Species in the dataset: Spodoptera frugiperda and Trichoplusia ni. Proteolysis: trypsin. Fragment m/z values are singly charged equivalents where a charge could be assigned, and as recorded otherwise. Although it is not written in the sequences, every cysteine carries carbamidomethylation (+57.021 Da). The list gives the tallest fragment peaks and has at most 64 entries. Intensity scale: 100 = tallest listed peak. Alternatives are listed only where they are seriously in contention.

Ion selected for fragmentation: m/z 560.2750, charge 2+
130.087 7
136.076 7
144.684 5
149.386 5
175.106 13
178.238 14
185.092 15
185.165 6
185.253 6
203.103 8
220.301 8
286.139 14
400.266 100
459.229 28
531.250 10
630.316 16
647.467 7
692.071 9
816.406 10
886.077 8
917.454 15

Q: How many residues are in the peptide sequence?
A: 9 residues in total.

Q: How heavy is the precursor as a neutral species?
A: 1118.535 Da, from (m/z − 1.00728) × 2.

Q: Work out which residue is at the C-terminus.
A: K, lysine.

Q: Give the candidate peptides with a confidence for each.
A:
1) TTTWDDPRK, probability 99%

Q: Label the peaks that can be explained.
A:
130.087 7 y1-NH3
136.076 7 ?
144.684 5 ?
149.386 5 ?
175.106 13 a2
178.238 14 ?
185.092 15 b2-H2O
185.165 6 ?
185.253 6 ?
203.103 8 b2
220.301 8 ?
286.139 14 b3-H2O
400.266 100 y3
459.229 28 y7²⁺
531.250 10 ?
630.316 16 y5
647.467 7 ?
692.071 9 ?
816.406 10 y6
886.077 8 ?
917.454 15 y7

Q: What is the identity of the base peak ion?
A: The annotation at m/z 400.266 is y3, which stands for the last 3 residues (PRK), charge 1+.

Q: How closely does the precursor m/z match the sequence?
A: Theoretical m/z 560.2751; mass error -0.2 ppm.